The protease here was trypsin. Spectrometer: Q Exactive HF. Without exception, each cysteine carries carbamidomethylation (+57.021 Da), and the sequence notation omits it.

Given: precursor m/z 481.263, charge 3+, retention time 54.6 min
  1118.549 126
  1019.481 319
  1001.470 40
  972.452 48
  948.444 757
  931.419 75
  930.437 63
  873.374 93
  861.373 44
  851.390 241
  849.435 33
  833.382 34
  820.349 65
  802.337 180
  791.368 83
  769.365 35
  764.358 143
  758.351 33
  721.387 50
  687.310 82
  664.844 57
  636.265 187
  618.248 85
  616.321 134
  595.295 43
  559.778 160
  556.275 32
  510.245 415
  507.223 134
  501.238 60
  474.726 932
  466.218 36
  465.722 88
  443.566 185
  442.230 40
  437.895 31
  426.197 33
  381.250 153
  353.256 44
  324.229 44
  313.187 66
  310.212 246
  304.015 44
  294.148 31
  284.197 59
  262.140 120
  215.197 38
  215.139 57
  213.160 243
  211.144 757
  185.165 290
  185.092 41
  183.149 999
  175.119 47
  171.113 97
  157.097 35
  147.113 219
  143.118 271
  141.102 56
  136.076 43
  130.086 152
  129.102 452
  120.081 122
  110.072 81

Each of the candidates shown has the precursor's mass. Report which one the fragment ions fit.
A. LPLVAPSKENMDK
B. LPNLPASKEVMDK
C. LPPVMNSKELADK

A = LPLVAPSKENMDK.

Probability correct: 0.99
Peak assignments: y1-H2O 129.102 | y1-NH3 130.086 | internal VA-CO 143.118 | y1 147.113 | internal PS-CO 157.097 | internal VA 171.113 | a2 183.149 | internal PS 185.092 | internal LV-CO 185.165 | b2 211.144 | internal LV 213.160 | y2 262.140 | internal LVA 284.197 | internal PLV 310.212 | internal PSK 313.187 | b3 324.229 | internal PLVA 381.250 | y7++ 426.197 | internal PSKE 442.230 | y12+++ 443.566 | y8-H2O++ 465.722 | y8++ 474.726 | y9-H2O++ 501.238 | y4 507.223 | y9++ 510.245 | internal PSKEN 556.275 | y10++ 559.778 | y11++ 616.321 | y5 636.265 | y12++ 664.844 | internal PSKENM 687.310 | precursor++ 721.387 | y6 764.358 | y7-H2O 833.382 | y7 851.390 | y8-H2O 930.437 | y8-NH3 931.419 | y8 948.444 | y9-H2O 1001.470 | y9 1019.481 | y10 1118.549